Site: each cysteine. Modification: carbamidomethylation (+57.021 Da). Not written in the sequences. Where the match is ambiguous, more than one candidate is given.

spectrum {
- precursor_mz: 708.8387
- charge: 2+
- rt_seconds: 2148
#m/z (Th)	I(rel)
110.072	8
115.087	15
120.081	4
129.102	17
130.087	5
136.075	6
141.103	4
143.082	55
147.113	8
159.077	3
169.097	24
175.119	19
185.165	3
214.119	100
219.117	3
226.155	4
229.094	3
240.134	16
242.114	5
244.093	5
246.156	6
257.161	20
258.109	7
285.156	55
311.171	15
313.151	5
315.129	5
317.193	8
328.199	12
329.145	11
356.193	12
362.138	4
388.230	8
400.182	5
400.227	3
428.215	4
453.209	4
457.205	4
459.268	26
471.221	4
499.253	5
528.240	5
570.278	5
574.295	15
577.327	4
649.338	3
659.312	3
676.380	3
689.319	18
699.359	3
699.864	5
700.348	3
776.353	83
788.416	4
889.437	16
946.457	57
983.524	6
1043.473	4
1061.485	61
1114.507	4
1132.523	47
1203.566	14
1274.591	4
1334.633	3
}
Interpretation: AAAAADGLSDDAAAAR
Confidence: 0.99
Theoretical neutral mass: 1415.6641 Da
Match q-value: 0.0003
Protein match: Eukaryotic initiation factor 4G (EIF4G, D8LKQ5)
Location: 910-925
Species: Ectocarpus siliculosus
Precursor neutral mass: 1415.663 Da
Order not shown by the fragments: none
Interpreted peaks: 115.087 -> a2, 143.082 -> b2, 175.119 -> y1, 214.119 -> b3, 244.093 -> internal ADG, 246.156 -> y2, 257.161 -> a4, 258.109 -> internal AAD, 285.156 -> b4, 315.129 -> internal AADG, 317.193 -> y3, 328.199 -> a5, 329.145 -> internal AAAD, 356.193 -> b5, 388.230 -> y4, 453.209 -> b6-H2O, 459.268 -> y5, 471.221 -> b6, 528.240 -> b7, 574.295 -> y6, 689.319 -> y7, 776.353 -> y8, 889.437 -> y9, 946.457 -> y10, 1043.473 -> y11-H2O, 1061.485 -> y11, 1114.507 -> y12-H2O, 1132.523 -> y12, 1203.566 -> y13, 1274.591 -> y14

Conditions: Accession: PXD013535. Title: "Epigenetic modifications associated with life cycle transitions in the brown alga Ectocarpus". Sample organism: Ectocarpus siliculosus. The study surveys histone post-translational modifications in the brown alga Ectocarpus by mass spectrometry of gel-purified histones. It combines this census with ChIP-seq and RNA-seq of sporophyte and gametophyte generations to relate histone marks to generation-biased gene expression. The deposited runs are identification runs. Conditions of this sample: strain: Ec32; material: histones from isolated nuclei; extract: acid-extracted histones, SDS-PAGE gel band, protease digest. Protein cleavage by trypsin. MS/MS on Q Exactive HF-X, fragmentation by HCD.